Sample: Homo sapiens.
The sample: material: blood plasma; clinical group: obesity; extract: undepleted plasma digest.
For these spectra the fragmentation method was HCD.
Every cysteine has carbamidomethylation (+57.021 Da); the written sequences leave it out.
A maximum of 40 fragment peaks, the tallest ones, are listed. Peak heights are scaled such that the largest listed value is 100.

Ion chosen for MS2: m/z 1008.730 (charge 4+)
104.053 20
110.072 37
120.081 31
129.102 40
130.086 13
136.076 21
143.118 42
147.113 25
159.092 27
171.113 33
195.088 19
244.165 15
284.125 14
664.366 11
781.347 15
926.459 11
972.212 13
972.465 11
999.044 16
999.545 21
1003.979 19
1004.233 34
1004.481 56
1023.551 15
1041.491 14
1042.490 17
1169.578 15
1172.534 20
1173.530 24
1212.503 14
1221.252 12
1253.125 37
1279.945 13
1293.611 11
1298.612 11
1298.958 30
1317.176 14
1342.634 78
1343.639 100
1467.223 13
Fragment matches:
104.05,immonium M
110.07,immonium H
120.08,immonium F
136.08,immonium Y
159.09,immonium W
195.09,b2
781.35,b8
1003.98,p-H2O⁴⁺
1004.23,p-NH3⁴⁺
1004.48,p-NH3⁴⁺ isotope
1212.50,b11
1253.13,y20²⁺
1298.61,y32³⁺
1298.96,y32³⁺ isotope
1317.18,y21²⁺
1467.22,y23²⁺
What it could be:
1. HGTDDGVVWMNWKGSWYSMRKMSMKIRPFFPQQ isolated at M+1	uncertain, 50%
2. HGTDDGVVWMN(deam)WKGSWYSMRKMSMKIRPFFPQQ	outside chance, 10%
3. something else	uncertain, 40%
Observed mass: 4030.891 Da (M+1 peak)